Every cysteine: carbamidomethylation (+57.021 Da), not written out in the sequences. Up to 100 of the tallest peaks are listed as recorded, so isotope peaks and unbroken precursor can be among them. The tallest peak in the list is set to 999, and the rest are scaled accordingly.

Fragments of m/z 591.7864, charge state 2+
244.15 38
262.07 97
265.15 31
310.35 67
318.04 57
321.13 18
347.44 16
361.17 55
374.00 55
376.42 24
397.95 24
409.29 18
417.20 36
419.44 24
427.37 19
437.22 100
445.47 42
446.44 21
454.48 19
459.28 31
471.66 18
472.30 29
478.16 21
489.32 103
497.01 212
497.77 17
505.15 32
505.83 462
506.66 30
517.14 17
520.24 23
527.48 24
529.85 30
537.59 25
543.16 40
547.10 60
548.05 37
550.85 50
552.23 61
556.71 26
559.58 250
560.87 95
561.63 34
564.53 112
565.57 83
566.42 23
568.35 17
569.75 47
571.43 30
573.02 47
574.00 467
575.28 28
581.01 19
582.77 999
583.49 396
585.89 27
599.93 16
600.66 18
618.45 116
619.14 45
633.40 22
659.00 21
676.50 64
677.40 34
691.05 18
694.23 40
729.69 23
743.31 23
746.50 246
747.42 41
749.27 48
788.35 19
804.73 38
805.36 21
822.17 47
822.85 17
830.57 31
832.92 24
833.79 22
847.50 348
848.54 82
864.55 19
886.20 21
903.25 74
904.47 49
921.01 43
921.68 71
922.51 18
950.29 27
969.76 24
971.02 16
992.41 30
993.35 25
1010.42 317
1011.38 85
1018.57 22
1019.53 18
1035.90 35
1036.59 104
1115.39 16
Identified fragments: 582.77 parent-H2O++ | 505.83 y8++ | 847.50 y7+ | 1010.42 y8+ | 746.50 y6+ | 497.01 y8-H2O++ | 618.45 y5+ | 1036.59 b9+ | 489.32 y4+ | 437.22 b4+ | 262.07 y2+ | 1011.38 y8+ isotope | 848.54 y7+ isotope | 921.68 b8+ | 361.17 y3+ | 747.42 y6+ isotope | 830.57 y7-NH3+ | 472.30 y4-NH3+ | 1018.57 b9-H2O+ | 805.36 b7-NH3+ | 922.51 b8+ isotope
Sequence: ATYTQEQVDK [99%]
Modified residues: none | Molecular formula: C50H79N13O20 | Calculated monoisotopic mass: 1181.5564 Da | Explained intensity: 49% | Source protein: Aldehyde-alcohol dehydrogenase (adhE, A0A136WFY6) | Protein positions: 40-49 | Protein's organism: Anaerotignum neopropionicum | Observed mass: 1181.558 Da | Cleavage: one end was not made by the enzyme

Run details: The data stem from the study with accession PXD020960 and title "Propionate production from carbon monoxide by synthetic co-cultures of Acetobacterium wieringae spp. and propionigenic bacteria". Species listed for the study: Acetobacterium wieringae and Anaerotignum neopropionicum DSM 3847. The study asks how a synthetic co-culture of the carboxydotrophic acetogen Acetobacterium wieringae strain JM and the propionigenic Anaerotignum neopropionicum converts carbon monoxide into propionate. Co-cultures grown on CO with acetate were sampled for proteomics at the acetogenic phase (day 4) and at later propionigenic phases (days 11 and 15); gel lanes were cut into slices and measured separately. Digestion was done with trypsin. Tandem mass spectra were obtained on LTQ Orbitrap by means of CID fragmentation. Fragments were measured at unit resolution, so match them within 0.5 m/z.